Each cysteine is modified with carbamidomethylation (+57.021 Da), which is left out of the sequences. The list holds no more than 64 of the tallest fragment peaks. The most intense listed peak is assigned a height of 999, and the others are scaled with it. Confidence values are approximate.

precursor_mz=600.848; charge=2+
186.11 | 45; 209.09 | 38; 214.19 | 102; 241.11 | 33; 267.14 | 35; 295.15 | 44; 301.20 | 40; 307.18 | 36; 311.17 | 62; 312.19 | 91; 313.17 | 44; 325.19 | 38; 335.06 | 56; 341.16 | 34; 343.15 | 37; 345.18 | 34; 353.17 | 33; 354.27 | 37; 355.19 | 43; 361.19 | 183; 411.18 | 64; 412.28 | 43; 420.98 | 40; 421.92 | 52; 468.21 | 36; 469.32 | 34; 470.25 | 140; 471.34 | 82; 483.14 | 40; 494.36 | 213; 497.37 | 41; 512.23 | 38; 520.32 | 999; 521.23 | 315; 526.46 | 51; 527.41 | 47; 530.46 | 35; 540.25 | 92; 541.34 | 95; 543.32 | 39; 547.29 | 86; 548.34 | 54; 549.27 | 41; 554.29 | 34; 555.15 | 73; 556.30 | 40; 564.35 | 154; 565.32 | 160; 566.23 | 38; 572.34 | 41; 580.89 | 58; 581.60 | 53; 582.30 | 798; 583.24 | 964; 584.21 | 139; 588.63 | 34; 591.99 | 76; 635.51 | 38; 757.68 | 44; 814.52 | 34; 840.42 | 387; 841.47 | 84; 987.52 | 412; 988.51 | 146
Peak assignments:
987.52 y8
840.42 y7
494.36 y8++
361.19 b3
988.51 y8 isotope
214.19 b2 or y2-H2O
841.47 y7 isotope
186.11 a2
343.15 b3-H2O
345.18 y3
554.29 b5-NH3
Top candidate: NVFPIWVLGR
Estimated confidence: 90%
Modifications: none
Intensity explained: 22%
Cleavages seen: 3 of 9
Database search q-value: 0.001
Protein: Terpene cyclase/mutase family member (LSS, A0A5F5PKW5)
Residues: 682-691
Taxon: Equus caballus
Stretches of unproven order: N1-V2, P4-V7, L8-R10

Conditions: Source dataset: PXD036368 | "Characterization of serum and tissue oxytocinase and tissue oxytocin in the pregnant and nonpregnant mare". Taxon: Equus caballus. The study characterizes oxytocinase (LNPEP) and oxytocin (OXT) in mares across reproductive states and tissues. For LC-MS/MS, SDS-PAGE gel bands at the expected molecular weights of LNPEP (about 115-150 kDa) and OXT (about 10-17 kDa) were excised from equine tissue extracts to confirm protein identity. The enzyme used for digestion was trypsin. The instrument was Orbitrap Fusion. Expect fragment mass errors of up to 0.5 m/z.